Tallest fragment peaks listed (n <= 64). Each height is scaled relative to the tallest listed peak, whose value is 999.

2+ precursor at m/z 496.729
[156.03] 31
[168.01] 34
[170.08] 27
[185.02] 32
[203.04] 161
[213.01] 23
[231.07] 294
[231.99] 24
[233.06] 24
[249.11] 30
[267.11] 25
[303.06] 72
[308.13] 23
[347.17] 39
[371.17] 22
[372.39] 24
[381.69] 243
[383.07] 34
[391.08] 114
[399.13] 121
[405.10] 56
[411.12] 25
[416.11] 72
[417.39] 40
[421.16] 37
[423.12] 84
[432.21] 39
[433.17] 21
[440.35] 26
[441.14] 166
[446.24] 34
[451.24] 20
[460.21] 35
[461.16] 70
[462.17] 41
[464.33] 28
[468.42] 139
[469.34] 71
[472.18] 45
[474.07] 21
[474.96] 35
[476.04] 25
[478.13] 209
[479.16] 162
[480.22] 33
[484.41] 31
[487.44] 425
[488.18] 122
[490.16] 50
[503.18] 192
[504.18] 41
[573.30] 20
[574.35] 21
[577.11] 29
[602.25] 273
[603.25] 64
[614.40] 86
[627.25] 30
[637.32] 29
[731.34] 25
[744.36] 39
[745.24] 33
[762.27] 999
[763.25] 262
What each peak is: 156.03 y1; 303.06 y2; 416.11 y3; 503.18 y4; 602.25 y5; 762.27 y6; 381.69 y6++; 231.07 b2; 391.08 b3; 490.16 b4; 577.11 b5; 399.13 y3-NH3; 744.36 y6-H2O; 213.01 b2-H2O; 472.18 b4-H2O; 203.04 a2; 487.44 p-H2O++; 504.18 y4 iso1; 603.25 y5 iso1; 763.25 y6 iso1
Possible identities:
1. TEC(cam)VSLFH: 0.99
Chemical formula: C43H65N11O14S
Theoretical neutral mass: 991.4433 Da
Intensity explained: 62%
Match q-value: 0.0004
Neutral mass: 991.443 Da
Specificity: one end was not made by the enzyme
Order not shown by the fragments: T1-E2

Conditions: Conditions of this sample: run type: standard; material: synthetic tryptic peptide pool. Run on Orbitrap Fusion ETD, fragmented with CID. Fragments were measured at unit resolution, so match them within 0.5 m/z. These are synthetic peptides, not a digest.